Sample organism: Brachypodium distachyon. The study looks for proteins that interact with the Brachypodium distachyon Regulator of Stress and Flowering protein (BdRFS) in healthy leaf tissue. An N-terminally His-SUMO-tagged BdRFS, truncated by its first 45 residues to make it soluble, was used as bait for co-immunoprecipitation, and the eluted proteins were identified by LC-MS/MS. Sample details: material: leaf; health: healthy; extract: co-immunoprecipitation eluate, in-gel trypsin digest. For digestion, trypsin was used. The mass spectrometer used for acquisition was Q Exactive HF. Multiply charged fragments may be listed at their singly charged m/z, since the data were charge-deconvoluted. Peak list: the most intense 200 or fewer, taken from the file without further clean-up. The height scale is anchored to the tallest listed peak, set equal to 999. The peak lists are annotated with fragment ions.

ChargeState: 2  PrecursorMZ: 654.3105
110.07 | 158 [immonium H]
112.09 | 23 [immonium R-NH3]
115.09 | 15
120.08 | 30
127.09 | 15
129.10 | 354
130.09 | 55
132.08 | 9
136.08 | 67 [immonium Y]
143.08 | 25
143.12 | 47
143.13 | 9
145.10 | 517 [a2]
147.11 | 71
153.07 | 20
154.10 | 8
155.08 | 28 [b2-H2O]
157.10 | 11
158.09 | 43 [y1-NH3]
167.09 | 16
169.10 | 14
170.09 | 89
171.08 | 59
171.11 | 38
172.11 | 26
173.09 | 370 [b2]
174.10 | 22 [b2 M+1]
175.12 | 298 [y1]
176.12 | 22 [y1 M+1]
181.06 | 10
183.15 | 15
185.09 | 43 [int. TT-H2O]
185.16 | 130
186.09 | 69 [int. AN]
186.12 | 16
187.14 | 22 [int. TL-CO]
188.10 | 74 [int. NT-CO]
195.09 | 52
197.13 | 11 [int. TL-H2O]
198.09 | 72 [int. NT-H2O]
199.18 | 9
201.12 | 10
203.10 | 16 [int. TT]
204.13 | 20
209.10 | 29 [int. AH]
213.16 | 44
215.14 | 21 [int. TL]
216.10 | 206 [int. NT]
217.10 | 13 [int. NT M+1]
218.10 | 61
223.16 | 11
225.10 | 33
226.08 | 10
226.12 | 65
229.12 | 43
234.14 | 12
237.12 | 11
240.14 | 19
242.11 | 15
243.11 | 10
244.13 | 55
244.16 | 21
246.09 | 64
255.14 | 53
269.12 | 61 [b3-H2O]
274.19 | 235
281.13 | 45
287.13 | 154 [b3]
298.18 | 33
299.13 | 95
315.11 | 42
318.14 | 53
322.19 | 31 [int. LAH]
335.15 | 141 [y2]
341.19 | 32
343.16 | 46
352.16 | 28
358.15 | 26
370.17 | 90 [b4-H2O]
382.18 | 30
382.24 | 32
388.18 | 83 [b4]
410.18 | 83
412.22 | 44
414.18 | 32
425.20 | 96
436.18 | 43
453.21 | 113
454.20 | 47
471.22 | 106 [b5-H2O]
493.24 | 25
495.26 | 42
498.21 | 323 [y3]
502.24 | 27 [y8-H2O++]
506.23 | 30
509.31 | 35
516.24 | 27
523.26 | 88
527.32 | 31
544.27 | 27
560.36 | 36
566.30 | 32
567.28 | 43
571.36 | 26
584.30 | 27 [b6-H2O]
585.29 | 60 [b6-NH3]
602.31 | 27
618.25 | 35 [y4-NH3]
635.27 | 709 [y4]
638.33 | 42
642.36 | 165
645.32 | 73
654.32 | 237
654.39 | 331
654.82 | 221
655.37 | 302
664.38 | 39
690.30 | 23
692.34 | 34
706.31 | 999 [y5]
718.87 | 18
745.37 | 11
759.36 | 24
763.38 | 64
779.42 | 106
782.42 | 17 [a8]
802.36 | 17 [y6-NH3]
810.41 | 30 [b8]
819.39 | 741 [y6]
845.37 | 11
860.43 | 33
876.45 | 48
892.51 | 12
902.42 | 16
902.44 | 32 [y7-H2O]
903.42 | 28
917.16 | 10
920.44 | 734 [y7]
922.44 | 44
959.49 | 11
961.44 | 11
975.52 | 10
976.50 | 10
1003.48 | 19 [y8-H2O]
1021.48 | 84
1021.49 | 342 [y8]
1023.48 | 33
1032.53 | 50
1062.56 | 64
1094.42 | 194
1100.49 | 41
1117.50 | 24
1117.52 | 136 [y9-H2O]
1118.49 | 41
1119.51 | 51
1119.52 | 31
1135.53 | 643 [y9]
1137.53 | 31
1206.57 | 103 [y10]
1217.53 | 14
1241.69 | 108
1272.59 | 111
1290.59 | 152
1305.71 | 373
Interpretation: TANTTLAHYC(+57.02)R, probability 0.99
Chemical formula: C54H86N18O18S
Calculated mass: 1306.6088 Da
Cleavages seen: 10 of 10